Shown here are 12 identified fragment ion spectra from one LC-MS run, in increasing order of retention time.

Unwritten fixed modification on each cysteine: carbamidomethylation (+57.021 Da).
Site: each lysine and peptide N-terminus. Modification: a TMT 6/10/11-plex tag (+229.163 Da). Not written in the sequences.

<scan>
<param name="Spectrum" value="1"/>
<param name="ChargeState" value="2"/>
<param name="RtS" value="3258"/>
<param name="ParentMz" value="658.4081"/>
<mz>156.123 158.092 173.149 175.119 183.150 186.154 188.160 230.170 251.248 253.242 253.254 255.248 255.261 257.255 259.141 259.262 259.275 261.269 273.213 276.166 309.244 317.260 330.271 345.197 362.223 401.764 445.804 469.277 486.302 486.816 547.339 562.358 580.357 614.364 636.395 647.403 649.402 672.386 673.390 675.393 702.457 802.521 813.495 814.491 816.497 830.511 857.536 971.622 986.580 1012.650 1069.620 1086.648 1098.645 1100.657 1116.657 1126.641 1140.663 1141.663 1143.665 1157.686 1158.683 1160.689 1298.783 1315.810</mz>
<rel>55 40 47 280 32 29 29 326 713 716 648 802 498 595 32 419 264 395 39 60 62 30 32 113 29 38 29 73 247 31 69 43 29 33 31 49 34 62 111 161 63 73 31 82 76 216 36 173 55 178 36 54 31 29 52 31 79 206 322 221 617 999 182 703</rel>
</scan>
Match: DKQPLTR
Probability correct: 0.90
Other candidates: nothing close
Elemental formula: C52[13C]8H104N14[15N]2O16; Bonds covered: 5 of 6; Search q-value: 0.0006; Source protein: Obscurin-RhoGEF (MGAL_10B050380, A0A8B6D3Z8); Taxon: Mytilus galloprovincialis; Precursor neutral mass: 1314.802 Da; Order not shown by the fragments: P4-L5
Ions assigned:
1315.810 p
230.170 cleaved tag
175.119 y(1)
486.302 y(4)
830.511 b(3)
971.622 y(6)
345.197 b(1)
802.521 a(3)
469.277 y(4)-NH3
702.457 b(2)
276.166 y(2)
158.092 y(1)-NH3
649.402 p-H2O(2+)
614.364 y(5)
259.141 y(2)-NH3
813.495 b(3)-NH3

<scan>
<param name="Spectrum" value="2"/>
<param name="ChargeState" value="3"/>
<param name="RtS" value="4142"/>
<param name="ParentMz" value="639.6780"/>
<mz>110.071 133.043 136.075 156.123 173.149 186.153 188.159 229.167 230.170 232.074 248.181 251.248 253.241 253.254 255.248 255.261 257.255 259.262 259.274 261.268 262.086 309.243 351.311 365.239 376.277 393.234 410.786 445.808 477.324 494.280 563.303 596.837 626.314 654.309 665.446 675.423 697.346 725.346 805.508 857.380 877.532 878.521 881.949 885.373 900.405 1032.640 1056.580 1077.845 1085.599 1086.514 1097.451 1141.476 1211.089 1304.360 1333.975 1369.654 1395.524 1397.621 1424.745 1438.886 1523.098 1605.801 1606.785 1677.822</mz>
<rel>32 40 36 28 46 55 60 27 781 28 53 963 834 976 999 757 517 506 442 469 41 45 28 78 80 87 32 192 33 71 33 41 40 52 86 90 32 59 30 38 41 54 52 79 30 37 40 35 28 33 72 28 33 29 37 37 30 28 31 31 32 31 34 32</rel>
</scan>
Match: YTCACPDSKK
Probability correct: 0.90
Other candidates: nothing close
Elemental formula: C74[13C]12H140N17[15N]3O24S2; Bonds covered: 7 of 9; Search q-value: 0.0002; Precursor neutral mass: 1916.012 Da; Order not shown by the fragments: P6-D7, S8-K9
Ions assigned:
230.170 cleaved tag
393.234 b(1)
376.277 y(1)
885.373 b(5)
365.239 a(1)
1097.451 b(7)
494.280 b(2)
725.346 b(4)
654.309 b(3)
596.837 y(6)(2+)
626.314 a(3)
133.043 Imm-C(cam)
857.380 a(5)
1032.640 y(5)
136.075 Imm-Y
410.786 y(3)(2+)
697.346 a(4)

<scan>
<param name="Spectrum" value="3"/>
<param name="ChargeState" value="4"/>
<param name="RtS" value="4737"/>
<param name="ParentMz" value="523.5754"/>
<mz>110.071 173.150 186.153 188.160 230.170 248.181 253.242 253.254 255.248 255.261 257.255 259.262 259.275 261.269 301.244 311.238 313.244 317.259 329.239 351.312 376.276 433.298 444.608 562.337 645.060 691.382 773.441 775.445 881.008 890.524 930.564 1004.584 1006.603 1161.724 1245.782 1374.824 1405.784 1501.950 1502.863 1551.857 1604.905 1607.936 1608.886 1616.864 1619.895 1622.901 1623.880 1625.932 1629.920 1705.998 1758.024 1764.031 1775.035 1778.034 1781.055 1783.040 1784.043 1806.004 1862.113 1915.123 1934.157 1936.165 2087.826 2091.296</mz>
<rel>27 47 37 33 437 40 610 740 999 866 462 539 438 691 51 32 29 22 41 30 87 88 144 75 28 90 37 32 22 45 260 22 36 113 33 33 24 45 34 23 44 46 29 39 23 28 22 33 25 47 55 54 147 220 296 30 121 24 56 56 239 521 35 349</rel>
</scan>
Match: VKEDIKEEGK
Probability correct: 0.90
Other candidates: nothing close
Elemental formula: C82[13C]16H167N17[15N]4O27; Bonds covered: 7 of 9; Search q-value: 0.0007; Source protein: Endoplasmic reticulum resident protein 44 (MGAL_10B003642, A0A8B6H228); Taxon: Mytilus galloprovincialis; Precursor neutral mass: 2090.272 Da; Order not shown by the fragments: E3-D4, I5-K6
Ions assigned:
230.170 cleaved tag
930.564 b(4)
1161.724 y(6)
691.382 y(4)
433.298 y(2)
376.276 y(1)
562.337 y(3)
301.244 a(1)
329.239 b(1)
1405.784 y(8)

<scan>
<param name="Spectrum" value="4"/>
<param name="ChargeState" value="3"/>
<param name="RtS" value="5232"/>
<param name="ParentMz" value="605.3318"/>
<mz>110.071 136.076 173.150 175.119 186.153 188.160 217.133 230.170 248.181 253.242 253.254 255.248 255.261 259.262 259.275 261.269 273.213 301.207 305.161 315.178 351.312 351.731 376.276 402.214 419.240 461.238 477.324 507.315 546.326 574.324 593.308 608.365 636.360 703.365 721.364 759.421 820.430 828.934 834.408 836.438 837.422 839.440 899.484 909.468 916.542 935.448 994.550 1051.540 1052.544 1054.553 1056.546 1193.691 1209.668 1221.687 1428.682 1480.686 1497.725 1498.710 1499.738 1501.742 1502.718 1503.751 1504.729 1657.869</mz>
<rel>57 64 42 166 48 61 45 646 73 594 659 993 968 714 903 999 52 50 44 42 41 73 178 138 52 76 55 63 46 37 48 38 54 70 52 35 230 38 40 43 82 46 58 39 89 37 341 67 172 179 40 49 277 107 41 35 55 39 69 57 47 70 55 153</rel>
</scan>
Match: YKEDVQSSPFR
Probability correct: 0.90
Other candidates: nothing close
Elemental formula: C76[13C]8H130N18[15N]2O24; Bonds covered: 6 of 10; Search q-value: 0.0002; Precursor neutral mass: 1812.974 Da; Order not shown by the fragments: Y1-E3, P9-F10
Ions assigned:
230.170 cleaved tag
994.550 b(4)
820.430 y(7)
175.119 y(1)
402.214 y(3)-NH3
1221.687 b(6)
136.076 Imm-Y
721.364 y(6)
419.240 y(3)
1193.691 a(6)
593.308 y(5)
305.161 y(2)-NH3
935.448 y(8)

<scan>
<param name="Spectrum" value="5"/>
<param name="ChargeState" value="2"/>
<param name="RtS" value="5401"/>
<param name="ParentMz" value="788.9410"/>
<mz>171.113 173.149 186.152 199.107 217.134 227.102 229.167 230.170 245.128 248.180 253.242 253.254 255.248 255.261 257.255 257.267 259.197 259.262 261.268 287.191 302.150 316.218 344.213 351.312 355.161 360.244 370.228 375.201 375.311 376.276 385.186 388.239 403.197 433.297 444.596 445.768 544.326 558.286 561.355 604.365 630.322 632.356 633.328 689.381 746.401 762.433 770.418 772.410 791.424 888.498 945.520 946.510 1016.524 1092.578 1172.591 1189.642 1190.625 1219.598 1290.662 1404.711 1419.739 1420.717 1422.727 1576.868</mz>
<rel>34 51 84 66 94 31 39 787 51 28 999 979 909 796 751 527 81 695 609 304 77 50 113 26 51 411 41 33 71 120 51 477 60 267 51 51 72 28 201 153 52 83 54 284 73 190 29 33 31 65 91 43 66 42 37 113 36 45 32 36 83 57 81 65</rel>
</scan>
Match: GTPFGTPEQGK
Probability correct: 0.99
Other candidates: nothing close
Elemental formula: C65[13C]8H115N15[15N]2O21; Bonds covered: 8 of 10; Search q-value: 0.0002; Source protein: ORM1-like protein (MGAL_10B079325, A0A8B6C0B3); Taxon: Mytilus galloprovincialis; Precursor neutral mass: 1575.867 Da; Order not shown by the fragments: T6-E8
Ions assigned:
230.170 cleaved tag
388.239 b(2)
360.244 a(2)
287.191 b(1)
689.381 b(5)
433.297 y(2)
561.355 y(3)
604.365 a(4)
376.276 y(1)
1189.642 y(9)
945.520 y(7)
632.356 b(4)
259.197 a(1)
302.150 PFG internal
544.326 y(3)-NH3
1016.524 b(8)
888.498 y(6)
1576.868 p
403.197 TPFG internal
355.161 PEQ internal
1092.578 y(8)
370.228 b(2)-H2O
770.418 y(5)-NH3

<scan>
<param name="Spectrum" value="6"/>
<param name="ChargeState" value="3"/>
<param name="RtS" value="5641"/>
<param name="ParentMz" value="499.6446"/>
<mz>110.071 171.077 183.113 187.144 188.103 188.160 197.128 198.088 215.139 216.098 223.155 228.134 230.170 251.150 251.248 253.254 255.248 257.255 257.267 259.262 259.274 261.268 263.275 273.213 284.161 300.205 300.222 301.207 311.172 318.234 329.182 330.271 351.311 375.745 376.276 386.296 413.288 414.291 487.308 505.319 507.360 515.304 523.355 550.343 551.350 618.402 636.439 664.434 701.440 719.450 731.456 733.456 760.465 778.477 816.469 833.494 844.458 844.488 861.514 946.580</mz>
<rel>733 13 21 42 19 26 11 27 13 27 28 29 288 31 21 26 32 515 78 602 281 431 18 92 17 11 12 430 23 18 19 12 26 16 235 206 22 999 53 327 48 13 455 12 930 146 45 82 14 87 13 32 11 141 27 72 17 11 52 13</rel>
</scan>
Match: ALHLNTLEK
Probability correct: 0.99
Other candidates: nothing close
Elemental formula: C62[13C]8H119N15[15N]2O18; Bonds covered: 8 of 8; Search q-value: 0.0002; Precursor neutral mass: 1495.912 Da; Order not shown by the fragments: none
Ions assigned:
414.291 b(2)
551.350 b(3)
110.071 Imm-H
523.355 a(3)
301.207 b(1)
505.319 y(2)
230.170 cleaved tag
376.276 y(1)
386.296 a(2)
618.402 y(3)
778.477 b(5)
273.213 a(1)
719.450 y(4)
664.434 b(4)
833.494 y(5)
487.308 y(2)-H2O
861.514 b(6)-H2O
636.439 a(4)
187.144 TL-CO internal
251.150 LH internal
228.134 LN internal
223.155 LH-CO internal
198.088 NT-H2O internal
816.469 y(5)-NH3
216.098 NT internal
311.172 LNT-H2O internal
329.182 LNT internal
188.103 NT-CO internal
701.440 y(4)-H2O
215.139 TL internal
946.580 y(6)
760.465 b(5)-H2O
197.128 TL-H2O internal

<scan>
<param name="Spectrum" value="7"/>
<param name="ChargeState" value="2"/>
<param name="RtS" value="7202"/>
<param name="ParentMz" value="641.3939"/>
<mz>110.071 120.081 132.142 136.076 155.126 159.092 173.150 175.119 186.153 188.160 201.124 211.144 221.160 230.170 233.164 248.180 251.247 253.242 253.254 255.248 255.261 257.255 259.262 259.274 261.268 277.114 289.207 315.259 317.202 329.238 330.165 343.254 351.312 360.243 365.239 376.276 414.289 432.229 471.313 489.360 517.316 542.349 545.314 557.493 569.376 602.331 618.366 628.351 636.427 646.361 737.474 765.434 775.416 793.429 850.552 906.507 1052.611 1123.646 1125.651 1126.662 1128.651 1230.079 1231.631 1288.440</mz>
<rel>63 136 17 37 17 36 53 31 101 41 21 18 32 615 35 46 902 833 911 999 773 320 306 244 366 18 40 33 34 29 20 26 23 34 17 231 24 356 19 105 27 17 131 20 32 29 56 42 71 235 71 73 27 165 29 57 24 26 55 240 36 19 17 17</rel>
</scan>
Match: SDITFLK
Probability correct: 0.99
Other candidates: nothing close
Elemental formula: C54[13C]8H102N10[15N]2O16; Bonds covered: 6 of 6; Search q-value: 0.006; Precursor neutral mass: 1280.773 Da; Order not shown by the fragments: none
Ions assigned:
230.170 cleaved tag
432.229 b(2)
646.361 b(4)
376.276 y(1)
793.429 b(5)
120.081 Imm-F
545.314 b(3)
489.360 y(2)
765.434 a(5)
636.427 y(3)
737.474 y(4)
906.507 b(6)
618.366 a(4)
628.351 b(4)-H2O
289.207 a(1)
317.202 b(1)
850.552 y(5)
775.416 b(5)-H2O
517.316 a(3)

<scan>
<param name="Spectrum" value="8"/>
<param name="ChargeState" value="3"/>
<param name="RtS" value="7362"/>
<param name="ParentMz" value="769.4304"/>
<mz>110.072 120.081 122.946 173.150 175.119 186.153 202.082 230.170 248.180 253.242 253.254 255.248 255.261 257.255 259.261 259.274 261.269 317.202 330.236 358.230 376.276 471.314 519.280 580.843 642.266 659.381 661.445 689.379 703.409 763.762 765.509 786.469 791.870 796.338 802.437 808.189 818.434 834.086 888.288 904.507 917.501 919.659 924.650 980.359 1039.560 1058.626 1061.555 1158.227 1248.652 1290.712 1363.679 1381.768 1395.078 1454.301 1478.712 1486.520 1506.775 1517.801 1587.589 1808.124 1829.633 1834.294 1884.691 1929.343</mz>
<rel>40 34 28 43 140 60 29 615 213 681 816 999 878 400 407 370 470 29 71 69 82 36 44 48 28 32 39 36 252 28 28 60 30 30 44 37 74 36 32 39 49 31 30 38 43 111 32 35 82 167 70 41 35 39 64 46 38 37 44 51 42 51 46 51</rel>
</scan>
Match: GALKDDTMVVDTTNVLR
Probability correct: 0.90
Other candidates: nothing close
Elemental formula: C93[13C]8H174N24[15N]2O32S; Bonds covered: 10 of 16; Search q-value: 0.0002; Precursor neutral mass: 2305.269 Da; Order not shown by the fragments: G1-A2, T7-M8, T12-L16
Ions assigned:
230.170 cleaved tag
703.409 y(6)
1290.712 b(8)
175.119 y(1)
1058.626 b(6)
1248.652 y(11)
818.434 y(7)
330.236 a(2)
1363.679 y(12)
358.230 b(2)
1478.712 y(13)
917.501 y(8)
802.437 b(11)(2+)
471.314 b(3)
763.762 p-NH3(3+)

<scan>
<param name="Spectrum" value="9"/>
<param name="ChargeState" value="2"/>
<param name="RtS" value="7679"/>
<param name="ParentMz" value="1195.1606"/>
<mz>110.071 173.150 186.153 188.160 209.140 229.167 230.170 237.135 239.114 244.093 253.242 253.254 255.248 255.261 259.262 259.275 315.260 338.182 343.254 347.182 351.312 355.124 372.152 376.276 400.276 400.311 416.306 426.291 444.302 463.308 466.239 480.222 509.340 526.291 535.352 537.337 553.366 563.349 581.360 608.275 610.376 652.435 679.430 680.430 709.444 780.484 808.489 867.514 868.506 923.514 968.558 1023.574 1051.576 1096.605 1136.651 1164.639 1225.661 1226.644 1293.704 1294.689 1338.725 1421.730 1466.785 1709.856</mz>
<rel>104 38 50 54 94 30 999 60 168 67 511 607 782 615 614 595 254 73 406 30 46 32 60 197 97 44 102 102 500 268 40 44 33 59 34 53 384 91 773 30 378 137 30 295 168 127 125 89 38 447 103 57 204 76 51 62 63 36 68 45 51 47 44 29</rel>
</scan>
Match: LTHVQDQLEQTSAVFSK
Probability correct: 0.99
Other candidates: nothing close
Elemental formula: C100[13C]8H175N25[15N]2O33; Bonds covered: 16 of 16; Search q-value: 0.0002; Source protein: Vitellogenin (MGAL_10B083961, A0A8B6F3S5); Taxon: Mytilus galloprovincialis; Precursor neutral mass: 2388.307 Da; Order not shown by the fragments: none
Ions assigned:
230.170 cleaved tag
581.360 b(3)
444.302 b(2)
923.514 b(6)
343.254 b(1)
553.366 a(3)
610.376 y(3)
680.430 b(4)
463.308 y(2)
315.260 a(1)
1051.576 b(7)
376.276 y(1)
709.444 y(4)
239.114 TH internal
652.435 a(4)
780.484 y(5)
808.489 b(5)
110.071 Imm-H
968.558 y(7)
416.306 a(2)
426.291 b(2)-H2O
209.140 HV-CO internal
563.349 b(3)-H2O
867.514 y(6)
338.182 THV internal
1293.704 b(9)
244.093 QD internal
1225.661 y(9)
372.152 QDQ internal
237.135 HV internal
1023.574 a(7)
480.222 HVQD internal
466.239 THVQ internal

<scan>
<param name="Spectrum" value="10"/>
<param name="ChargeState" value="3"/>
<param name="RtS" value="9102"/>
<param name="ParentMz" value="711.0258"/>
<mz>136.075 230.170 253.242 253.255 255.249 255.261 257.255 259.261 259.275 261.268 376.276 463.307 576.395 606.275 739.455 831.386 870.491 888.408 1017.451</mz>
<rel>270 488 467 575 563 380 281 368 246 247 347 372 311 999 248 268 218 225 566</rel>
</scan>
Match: TCDPQGELMMYISK
Probability correct: 0.99
Other candidates: nothing close
Elemental formula: C86[13C]8H153N19[15N]2O28S3; Bonds covered: 9 of 13; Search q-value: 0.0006; Source protein: Elongation factor 2 (MGAL_10B026869, A0A8B6EYD8); Taxon: Mytilus galloprovincialis; Precursor neutral mass: 2130.056 Da; Order not shown by the fragments: T1-D3, P4-Q5, L8-M9
Ions assigned:
606.275 b(3)
1017.451 b(7)
230.170 cleaved tag
463.307 y(2)
376.276 y(1)
576.395 y(3)
136.075 Imm-Y
831.386 b(5)
739.455 y(4)
888.408 b(6)
870.491 y(5)

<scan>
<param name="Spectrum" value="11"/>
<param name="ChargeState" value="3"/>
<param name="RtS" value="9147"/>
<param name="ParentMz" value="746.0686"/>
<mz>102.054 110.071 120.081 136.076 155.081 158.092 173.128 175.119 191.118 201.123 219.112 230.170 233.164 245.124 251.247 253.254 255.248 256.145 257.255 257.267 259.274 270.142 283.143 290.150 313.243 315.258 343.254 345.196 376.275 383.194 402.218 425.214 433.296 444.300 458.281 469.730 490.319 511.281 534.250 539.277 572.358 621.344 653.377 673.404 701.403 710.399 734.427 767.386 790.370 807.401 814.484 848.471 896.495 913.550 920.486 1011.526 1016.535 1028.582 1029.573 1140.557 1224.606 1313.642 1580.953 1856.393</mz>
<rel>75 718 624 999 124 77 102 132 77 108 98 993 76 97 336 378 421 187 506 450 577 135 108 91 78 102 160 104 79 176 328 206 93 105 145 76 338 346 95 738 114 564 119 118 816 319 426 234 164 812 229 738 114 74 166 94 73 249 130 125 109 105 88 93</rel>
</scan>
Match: LDYLNYETVSVGYGGK
Probability correct: 0.99
Other candidates: nothing close
Elemental formula: C97[13C]8H160N20[15N]2O31; Bonds covered: 12 of 15; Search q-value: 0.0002; Precursor neutral mass: 2235.184 Da; Order not shown by the fragments: E7-V9, S10-V11
Ions assigned:
136.076 Imm-Y
230.170 cleaved tag
848.471 b(5)
621.344 b(3)
734.427 b(4)
490.319 y(3)
710.399 y(5)
343.254 b(1)
458.281 b(2)
653.377 y(4)
896.495 y(7)
1224.606 b(8)-NH3
315.258 a(1)
1011.526 b(6)
433.296 y(2)
376.275 y(1)
102.054 Imm-E

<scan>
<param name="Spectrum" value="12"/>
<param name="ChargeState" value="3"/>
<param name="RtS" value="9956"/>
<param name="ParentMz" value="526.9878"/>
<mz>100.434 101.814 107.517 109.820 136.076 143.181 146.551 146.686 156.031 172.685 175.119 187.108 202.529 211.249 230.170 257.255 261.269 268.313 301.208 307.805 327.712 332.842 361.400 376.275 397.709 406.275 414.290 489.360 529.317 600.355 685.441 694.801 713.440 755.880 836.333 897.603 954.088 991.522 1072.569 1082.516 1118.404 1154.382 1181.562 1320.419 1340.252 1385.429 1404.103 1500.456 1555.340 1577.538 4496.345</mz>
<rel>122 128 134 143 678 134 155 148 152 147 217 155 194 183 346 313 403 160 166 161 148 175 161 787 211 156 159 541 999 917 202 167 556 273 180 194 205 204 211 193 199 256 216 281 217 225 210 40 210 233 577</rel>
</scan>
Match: ALDALYDVIK
Probability correct: 0.99
Other candidates: nothing close
Elemental formula: C68[13C]8H125N13[15N]2O20; Bonds covered: 8 of 9; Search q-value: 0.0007; Source protein: Eukaryotic translation initiation factor 3 subunit A (MGAL_10B047468, A0A8B6EYI6); Taxon: Mytilus galloprovincialis; Precursor neutral mass: 1577.942 Da; Order not shown by the fragments: Y6-D7
Ions assigned:
529.317 b(3)
600.355 b(4)
376.275 y(1)
136.076 Imm-Y
713.440 b(5)
489.360 y(2)
230.170 cleaved tag
991.522 b(7)
685.441 y(4)-H2O
301.208 b(1)
414.290 b(2)

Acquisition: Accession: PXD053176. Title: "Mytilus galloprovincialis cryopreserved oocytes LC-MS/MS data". The specimen is from Mytilus galloprovincialis. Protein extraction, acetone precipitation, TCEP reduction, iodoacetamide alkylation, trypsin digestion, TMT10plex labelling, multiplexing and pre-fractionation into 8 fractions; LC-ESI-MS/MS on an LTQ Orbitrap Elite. Sample details: material: oocytes; multiplexed conditions: seawater control, DMSO 1.5 M, ethylene glycol 1.5 M, each cryoprotectant with flash freezing or monitored slow freezing; fraction: 5. Proteins were cut into peptides with trypsin. Run on LTQ Orbitrap Elite.